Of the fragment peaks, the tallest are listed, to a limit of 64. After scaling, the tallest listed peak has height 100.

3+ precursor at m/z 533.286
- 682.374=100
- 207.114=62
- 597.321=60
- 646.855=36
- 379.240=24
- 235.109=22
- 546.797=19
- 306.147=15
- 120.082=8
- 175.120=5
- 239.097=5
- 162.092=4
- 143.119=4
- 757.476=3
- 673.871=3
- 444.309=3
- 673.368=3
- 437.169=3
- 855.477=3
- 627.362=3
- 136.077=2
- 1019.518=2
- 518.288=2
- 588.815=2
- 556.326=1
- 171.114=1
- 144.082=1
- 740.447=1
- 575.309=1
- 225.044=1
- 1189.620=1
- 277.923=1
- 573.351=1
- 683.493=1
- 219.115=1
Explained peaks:
- y1 +R, 175.120
- y3 +IR, 444.309
- y4 +E, 573.351
- y6 +LA, 757.476
- y6^2+, 379.240
- y8^2+ +YD, 518.288
- y9^2+ +G, 546.797
- y10^2+ +T, 597.321
- y11^2+ +V, 646.855
- y12^2+ +A, 682.374
- b2 +SF, 235.109
- b3 +A, 306.147
- y4-NH3, 556.326
- y5-NH3, 627.362
- y6-NH3, 740.447
- y7-NH3, 855.477
- y12-H2O^2+, 673.368
- a2, 207.114
- internal AV-CO, 143.119
- internal AV, 171.114
- internal FA, 219.115
- internal TGYD, 437.169
- imm F, 120.082
- imm Y, 136.077
- y12-H2O^2+ isotope, 673.871
Putative peptide: SFAVTGYDLAEIRR 0.99
PTMs: none; Formula: C71H112N20O22; Calculated monoisotopic mass: 1596.8260 Da; Backbone bonds with an ion: 9 of 13; Protein: WD repeat-containing protein 54 (WDR54, Q9H977); Observed mass: 1596.836 Da; Residues whose order the peaks leave open: S1-F2, Y7-D8, L9-A10, I12-R13

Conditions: The sample was prepared from Homo sapiens. Peptide fragmentation: HCD.